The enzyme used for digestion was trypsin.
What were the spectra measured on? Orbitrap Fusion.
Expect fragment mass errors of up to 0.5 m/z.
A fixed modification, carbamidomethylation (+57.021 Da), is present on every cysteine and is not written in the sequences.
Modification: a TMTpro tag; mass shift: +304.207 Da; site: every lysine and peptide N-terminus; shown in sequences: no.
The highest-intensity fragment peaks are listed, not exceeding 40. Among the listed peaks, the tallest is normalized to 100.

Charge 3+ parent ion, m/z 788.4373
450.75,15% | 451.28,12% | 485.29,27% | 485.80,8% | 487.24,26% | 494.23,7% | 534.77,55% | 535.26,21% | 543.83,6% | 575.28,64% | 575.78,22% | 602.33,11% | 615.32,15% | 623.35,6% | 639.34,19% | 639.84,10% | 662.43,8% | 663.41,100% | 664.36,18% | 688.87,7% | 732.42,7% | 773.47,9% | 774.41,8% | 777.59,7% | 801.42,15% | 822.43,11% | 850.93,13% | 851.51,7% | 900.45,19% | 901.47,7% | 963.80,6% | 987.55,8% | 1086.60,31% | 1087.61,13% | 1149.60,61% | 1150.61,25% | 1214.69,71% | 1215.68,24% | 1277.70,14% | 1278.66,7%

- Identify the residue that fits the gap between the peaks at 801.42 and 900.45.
  The gap equals 99.03 and corresponds to valine (V), which has a residue mass of 99.07.

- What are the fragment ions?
  450.75 → b6 2+
451.28 → y1
494.23 → b7 2+
534.77 → b8-H2O 2+
543.83 → b8 2+
575.28 → y7 2+
602.33 → b3
639.34 → y8 2+
663.41 → y3
664.36 → y3 isotope
688.87 → y9 2+
732.42 → y10 2+
801.42 → b5
850.93 → b13 2+
900.45 → b6
901.47 → b6 isotope
987.55 → b7
1086.60 → b8
1087.61 → b8 isotope
1149.60 → y7
1150.61 → y7 isotope
1214.69 → b9
1215.68 → b9 isotope
1277.70 → y8
1278.66 → y8 isotope

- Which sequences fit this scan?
  APEAQVSVQPNFQPDK
Probability: 0.99

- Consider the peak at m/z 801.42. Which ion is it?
  The peak at m/z 801.42 comes from b5, that is, the first 5 residues (APEAQ), charge 1+.